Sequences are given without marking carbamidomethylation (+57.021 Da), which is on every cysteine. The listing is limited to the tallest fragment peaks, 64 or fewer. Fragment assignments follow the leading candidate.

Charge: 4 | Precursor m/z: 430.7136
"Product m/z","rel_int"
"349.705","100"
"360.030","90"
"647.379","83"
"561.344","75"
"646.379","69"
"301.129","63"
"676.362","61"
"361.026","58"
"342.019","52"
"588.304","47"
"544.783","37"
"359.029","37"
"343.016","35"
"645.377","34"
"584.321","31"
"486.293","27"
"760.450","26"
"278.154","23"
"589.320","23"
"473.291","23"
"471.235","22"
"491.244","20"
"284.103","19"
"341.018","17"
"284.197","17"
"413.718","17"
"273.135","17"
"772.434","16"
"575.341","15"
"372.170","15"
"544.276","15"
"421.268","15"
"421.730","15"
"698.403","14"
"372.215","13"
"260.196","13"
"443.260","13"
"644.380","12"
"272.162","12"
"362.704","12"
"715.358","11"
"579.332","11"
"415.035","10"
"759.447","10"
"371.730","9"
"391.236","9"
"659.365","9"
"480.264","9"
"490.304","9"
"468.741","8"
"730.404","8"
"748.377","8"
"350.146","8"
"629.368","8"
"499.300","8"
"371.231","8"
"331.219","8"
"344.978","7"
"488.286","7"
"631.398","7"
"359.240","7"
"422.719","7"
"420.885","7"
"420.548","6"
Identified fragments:
486.293	y4
491.244	y13+++
372.215	y3-NH3
260.196	y2
362.704	y6++
468.741	y8++
371.231	y3-H2O
420.885	y11+++ 13C
420.548	y11+++
Best hit: FTPDHVSPDTHPELK
Conf.: strong, 90%
Mods: none
Chemical formula: C77H114N20O25
Monoisotopic mass: 1718.8264 Da
Precursor error: -0.6 ppm
Intensity explained: 8%
Cleavages seen: 6 of 14
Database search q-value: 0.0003
Source protein: DnaJ domain protein (MXAN_6013, Q1CZM5)
Location: 32-46
Precursor neutral mass: 1718.825 Da
Residues whose order the peaks leave open: F1-T2, P3-D4, H5-S7, P8-D9, T10-H11, P12-E13, L14-K15

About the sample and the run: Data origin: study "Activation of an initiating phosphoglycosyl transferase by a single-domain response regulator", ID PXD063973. Sampled organism(s): Myxococcus xanthus DK 1622. Conditions of this sample: strain: DK1622 background; material: cells. Peptides were produced with trypsin as the protease. Note that the data were acquired on Orbitrap Exploris 480 with HCD fragmentation.